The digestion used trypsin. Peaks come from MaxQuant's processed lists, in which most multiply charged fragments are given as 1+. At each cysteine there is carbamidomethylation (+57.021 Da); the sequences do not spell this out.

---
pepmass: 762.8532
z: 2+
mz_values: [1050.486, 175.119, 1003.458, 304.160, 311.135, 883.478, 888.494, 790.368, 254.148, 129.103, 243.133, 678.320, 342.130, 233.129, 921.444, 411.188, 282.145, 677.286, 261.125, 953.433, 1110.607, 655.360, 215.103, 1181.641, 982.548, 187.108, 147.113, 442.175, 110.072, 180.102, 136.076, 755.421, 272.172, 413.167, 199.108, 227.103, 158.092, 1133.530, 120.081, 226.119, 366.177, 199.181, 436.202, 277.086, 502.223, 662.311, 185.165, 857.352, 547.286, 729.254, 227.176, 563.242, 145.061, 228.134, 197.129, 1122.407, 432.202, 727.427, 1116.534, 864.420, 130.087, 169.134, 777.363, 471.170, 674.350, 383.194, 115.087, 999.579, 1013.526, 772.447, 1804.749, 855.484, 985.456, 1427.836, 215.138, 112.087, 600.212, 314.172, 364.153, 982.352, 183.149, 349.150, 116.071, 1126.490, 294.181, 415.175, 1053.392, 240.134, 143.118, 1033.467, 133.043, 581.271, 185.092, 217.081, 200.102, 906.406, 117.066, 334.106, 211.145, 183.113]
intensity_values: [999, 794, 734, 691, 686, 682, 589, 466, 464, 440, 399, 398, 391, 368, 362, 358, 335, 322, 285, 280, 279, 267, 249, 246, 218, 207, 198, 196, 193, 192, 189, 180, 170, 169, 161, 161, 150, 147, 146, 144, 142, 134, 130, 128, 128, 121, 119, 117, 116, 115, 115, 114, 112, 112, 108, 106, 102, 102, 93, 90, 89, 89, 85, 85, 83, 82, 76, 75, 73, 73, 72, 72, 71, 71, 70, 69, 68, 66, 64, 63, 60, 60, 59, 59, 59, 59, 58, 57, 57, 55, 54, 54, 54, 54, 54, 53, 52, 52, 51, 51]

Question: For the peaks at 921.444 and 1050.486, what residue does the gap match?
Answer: The separation is 129.042, consistent with glutamate (E) at residue mass 129.043.

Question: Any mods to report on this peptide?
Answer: Yes: oxidation on M4.

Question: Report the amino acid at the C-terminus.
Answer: Arginine [R].

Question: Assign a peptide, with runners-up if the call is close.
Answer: DVLM[Oxidation]EGVSPGGYER (firm, 99%)

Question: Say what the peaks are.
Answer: 175.12 is y1 +R; 304.16 is y2 +E; 581.27 is y5 +GGY; 678.32 is y6 +P; 864.42 is y8 +VS; 921.44 is y9 +G; 1050.49 is y10 +E; 215.10 is b2 +DV; 158.09 is y1-NH3; 1033.47 is y10-NH3; 1133.53 is y11-CH4SO; 187.11 is a2; 334.11 is int M[Oxidation]EG; 112.09 is imm R-NH3; 136.08 is imm Y

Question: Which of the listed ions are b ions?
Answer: b2.